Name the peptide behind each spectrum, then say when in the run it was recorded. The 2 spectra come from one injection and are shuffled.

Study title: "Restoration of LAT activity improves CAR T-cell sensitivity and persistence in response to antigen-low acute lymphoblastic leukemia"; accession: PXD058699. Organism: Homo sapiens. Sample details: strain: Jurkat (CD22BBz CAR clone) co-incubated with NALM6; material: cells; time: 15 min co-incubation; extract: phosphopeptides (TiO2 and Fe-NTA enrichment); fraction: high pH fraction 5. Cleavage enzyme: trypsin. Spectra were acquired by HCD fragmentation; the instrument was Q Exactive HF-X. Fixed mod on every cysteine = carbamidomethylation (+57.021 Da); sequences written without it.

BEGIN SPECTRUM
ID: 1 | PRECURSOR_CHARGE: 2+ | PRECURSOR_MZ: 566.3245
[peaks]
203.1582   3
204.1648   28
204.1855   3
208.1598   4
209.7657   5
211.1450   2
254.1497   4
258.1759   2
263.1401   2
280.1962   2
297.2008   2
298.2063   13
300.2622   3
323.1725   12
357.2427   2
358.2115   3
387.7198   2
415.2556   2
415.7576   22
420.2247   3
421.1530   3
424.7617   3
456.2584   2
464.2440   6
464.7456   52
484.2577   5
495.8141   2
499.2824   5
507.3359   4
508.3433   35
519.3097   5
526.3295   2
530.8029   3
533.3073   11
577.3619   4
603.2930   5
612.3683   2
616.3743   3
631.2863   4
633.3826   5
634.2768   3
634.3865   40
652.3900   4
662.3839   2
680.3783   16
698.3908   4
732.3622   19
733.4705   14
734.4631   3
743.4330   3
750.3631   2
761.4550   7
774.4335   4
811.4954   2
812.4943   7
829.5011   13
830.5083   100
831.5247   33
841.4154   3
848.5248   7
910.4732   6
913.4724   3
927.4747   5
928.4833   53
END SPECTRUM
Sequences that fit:
1) AK(+4.03)PVGS(+79.97)PLFK(+4.03)	high, 99%
Peak assignments:
298.21 → y(2)
508.34 → y(4)
732.36 → y(6)
928.48 → y(8)
464.75 → y(8)^2
530.80 → y(9)^2
204.16 → b(2)
280.20 → y(2)-H2O
577.36 → y(5)-H3PO4
634.39 → y(6)-H3PO4
830.51 → y(8)-H3PO4
910.47 → y(8)-H2O
415.76 → y(8)-H3PO4^2
526.33 → b(6)-H3PO4
211.15 → int PL
254.15 → int PVG
358.21 → int PLF
631.29 → int PVGS(+79.97)PL
Retention time: 49.9 min

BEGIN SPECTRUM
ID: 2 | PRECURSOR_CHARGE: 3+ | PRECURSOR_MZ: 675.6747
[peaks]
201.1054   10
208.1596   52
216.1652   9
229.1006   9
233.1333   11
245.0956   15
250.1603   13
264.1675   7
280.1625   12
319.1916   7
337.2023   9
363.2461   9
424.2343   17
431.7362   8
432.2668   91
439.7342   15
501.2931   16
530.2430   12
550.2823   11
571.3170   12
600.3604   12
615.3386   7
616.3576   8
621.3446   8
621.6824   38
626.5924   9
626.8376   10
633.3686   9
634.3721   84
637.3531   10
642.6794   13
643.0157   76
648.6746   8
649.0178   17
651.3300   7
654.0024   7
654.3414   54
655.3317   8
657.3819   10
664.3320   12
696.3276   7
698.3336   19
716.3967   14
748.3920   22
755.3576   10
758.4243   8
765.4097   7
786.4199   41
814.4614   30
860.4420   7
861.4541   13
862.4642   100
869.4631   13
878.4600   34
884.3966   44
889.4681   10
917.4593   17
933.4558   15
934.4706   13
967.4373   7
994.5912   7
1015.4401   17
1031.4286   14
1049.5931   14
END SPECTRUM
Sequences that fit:
1) SR(+6.02)LS(+79.97)PAGEM(+15.99)K(+4.03)PMPLSEGK(+4.03)	fairly high, 90%
2) SR(+6.02)LS(+79.97)PAGEMK(+4.03)PM(+15.99)PLSEGK(+4.03)	very low, 10%
Peak assignments, taking the likeliest candidate:
208.16 → y(2)
337.20 → y(3)
424.23 → y(4)
634.37 → y(6)
765.41 → y(7)
862.46 → y(8)
431.74 → y(8)^2
994.59 → y(9)
571.32 → y(10)^2
748.39 → y(14)^2
250.16 → b(2)
363.25 → b(3)
530.24 → b(4)
698.33 → b(6)
755.36 → b(7)
884.40 → b(8)
1031.43 → b(9)
696.33 → b(12)^2
319.19 → y(3)-H2O
616.36 → y(6)-H2O
716.40 → y(14)-CH4SO^2
233.13 → b(2)-NH3
432.27 → b(4)-H3PO4
600.36 → b(6)-H3PO4
657.38 → b(7)-H3PO4
786.42 → b(8)-H3PO4
933.46 → b(9)-H3PO4
967.44 → b(9)-CH4SO
860.44 → b(16)-H3PO4^2
643.02 → precursor-H3PO4^3
654.34 → precursor-CH4SO^3
201.11 → int PM-CO
229.10 → int PM
280.16 → int M(+15.99)K(+4.03)
Retention time: 59.0 min